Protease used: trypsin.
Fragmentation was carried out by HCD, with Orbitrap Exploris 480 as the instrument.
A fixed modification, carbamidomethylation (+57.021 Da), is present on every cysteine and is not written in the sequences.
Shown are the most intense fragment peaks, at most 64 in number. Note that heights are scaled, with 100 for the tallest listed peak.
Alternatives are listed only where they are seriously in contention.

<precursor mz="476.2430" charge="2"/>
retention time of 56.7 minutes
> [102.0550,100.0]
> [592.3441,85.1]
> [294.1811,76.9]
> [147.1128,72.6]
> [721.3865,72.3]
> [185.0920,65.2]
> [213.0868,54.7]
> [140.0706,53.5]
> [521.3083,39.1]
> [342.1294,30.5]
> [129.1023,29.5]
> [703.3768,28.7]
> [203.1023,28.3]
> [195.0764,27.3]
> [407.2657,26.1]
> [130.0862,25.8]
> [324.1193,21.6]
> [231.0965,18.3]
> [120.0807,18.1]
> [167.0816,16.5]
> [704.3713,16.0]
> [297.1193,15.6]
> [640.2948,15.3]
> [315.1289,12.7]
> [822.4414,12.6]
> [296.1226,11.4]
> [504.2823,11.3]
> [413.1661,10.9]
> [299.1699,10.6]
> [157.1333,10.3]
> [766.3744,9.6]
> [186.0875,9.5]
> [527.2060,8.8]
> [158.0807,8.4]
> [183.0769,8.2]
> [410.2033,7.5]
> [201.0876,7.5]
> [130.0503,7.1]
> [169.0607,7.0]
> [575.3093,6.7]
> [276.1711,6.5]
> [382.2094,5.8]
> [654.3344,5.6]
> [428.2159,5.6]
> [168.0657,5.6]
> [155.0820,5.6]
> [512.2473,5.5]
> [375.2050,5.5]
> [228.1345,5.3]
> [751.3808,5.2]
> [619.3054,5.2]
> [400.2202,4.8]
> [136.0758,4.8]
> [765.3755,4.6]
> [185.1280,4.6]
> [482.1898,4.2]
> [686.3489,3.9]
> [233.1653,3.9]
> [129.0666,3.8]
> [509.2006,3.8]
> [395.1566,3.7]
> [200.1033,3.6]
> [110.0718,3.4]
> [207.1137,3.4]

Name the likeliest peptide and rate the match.
ETEANLFK - 99%

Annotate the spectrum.
102.0550 is a1; 120.0807 is imm F; 129.1023 is y1-18; 130.0862 is y1-17; 147.1128 is y1; 183.0769 is internal EA-18; 186.0875 is internal AN; 201.0876 is internal EA; 203.1023 is a2; 213.0868 is b2-18; 228.1345 is internal NL; 231.0965 is b2; 276.1711 is y2-18; 294.1811 is y2; 297.1193 is internal EAN-18; 299.1699 is internal ANL; 315.1289 is internal EAN; 342.1294 is b3-18; 375.2050 is internal NLF; 407.2657 is y3; 413.1661 is b4-18; 428.2159 is internal EANL; 504.2823 is y4-17; 521.3083 is y4; 527.2060 is b5-18; 592.3441 is y5; 640.2948 is b6-18; 703.3768 is y6-18; 721.3865 is y6; 822.4414 is y7

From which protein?
ATP-dependent Clp protease proteolytic subunit 3 (clpP3, Q1MDH4, Rhizobium johnstonii), residues 18 to 25; number of other genes with the same peptide: 1.